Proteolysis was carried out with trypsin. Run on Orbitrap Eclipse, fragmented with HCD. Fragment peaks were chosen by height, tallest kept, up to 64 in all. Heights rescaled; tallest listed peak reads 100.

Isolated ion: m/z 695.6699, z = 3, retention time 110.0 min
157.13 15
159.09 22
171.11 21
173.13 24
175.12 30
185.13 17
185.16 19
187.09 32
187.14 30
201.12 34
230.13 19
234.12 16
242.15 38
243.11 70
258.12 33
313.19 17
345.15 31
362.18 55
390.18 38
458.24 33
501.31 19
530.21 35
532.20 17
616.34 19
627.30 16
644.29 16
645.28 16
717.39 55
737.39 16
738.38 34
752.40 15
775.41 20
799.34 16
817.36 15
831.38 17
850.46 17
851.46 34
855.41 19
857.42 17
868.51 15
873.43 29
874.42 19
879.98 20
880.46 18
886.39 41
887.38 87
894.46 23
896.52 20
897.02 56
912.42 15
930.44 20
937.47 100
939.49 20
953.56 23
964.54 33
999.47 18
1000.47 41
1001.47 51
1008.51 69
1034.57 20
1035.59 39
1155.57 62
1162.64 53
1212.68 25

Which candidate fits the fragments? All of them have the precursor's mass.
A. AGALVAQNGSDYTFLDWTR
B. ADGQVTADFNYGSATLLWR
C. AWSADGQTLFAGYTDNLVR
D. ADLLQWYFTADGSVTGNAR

C

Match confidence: near certain, 99%
Peak identities:
159.09	imm(W)
175.12	y1
230.13	a2
258.12	b2
345.15	b3
501.31	y4
616.34	y5
717.39	y6
799.34	b8-H2O
880.46	y7
912.42	b9-H2O
930.44	b9
937.47	y8
1008.51	y9
1155.57	y10